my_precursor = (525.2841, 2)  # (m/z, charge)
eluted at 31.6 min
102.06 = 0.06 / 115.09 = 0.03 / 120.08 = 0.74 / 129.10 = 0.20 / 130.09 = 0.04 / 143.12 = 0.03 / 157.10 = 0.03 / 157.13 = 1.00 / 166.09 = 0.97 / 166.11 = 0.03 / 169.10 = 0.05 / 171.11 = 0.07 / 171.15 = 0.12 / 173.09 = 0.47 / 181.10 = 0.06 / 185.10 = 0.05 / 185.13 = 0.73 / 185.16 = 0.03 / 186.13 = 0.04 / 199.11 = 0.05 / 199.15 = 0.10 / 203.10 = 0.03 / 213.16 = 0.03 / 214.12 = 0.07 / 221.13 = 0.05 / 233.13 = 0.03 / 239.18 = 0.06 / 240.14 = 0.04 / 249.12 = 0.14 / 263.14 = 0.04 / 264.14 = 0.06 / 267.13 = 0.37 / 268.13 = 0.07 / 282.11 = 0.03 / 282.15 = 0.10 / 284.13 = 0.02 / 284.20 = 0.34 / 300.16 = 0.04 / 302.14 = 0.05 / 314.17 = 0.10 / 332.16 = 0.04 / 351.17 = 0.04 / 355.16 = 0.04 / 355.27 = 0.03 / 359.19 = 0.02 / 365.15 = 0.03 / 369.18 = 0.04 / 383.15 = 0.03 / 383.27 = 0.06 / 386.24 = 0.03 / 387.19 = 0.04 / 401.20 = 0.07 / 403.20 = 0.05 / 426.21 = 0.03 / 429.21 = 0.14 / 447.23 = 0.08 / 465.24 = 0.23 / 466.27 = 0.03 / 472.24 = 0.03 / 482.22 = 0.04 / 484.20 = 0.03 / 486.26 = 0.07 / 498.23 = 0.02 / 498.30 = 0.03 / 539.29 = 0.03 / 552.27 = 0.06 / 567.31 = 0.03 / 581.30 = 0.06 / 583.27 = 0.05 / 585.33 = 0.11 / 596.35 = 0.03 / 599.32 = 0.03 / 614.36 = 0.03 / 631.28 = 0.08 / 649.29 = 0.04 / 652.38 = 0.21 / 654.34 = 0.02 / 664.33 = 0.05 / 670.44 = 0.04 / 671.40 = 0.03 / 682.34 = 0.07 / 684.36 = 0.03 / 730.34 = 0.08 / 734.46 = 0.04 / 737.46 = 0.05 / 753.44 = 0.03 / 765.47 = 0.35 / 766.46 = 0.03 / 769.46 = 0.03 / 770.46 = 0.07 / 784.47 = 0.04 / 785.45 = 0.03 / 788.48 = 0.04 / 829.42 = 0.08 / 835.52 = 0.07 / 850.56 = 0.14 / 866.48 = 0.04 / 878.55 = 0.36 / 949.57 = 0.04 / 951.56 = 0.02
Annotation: 166.09 -> y1, 267.13 -> y2, 465.24 -> y4, 552.27 -> y5, 185.13 -> b2, 284.20 -> b3, 383.27 -> b4, 585.33 -> b6, 249.12 -> y2-18, 447.23 -> y4-18, 649.29 -> y6-18, 567.31 -> b6-18, 157.13 -> a2, 355.27 -> a4, 157.10 -> SP-28 internal, 171.11 -> PT-28 internal, 171.15 -> VV-28 internal, 181.10 -> PT-18 internal, 185.10 -> SP internal, 199.11 -> PT internal, 199.15 -> VV internal, 203.10 -> TT internal, 213.16 -> IV internal, 282.15 -> PTT-18 internal, 300.16 -> PTT internal, 302.14 -> VDS internal, 314.17 -> VVD internal, 387.19 -> SPTT internal, 401.20 -> VVDS internal, 120.08 -> immonium F
Top candidate: AIVVDSPTTF (firm, 99%)
PTMs: none
Chemical formula: C48H76N10O16
Calculated monoisotopic mass: 1048.5441 Da
Error: +9.1 ppm
Intensity explained: 57%
Cleavages seen: 7 of 9
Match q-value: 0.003
Cleavage: one end was not made by the enzyme
Residues whose order the peaks leave open: A1-I2, P7-T8

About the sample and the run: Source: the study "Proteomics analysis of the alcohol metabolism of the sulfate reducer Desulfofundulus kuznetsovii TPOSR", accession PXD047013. The sample derives from Desulfofundulus sp. TPOSR. Recorded for this sample: strain: TPOSR (DSM 110707); genome: GCF_011393055.1; material: cells; treatment: methanol (20 mM) as electron donor; time: mid-exponential phase. Cleaved with trypsin. Acquired on Orbitrap Exploris 480 with HCD.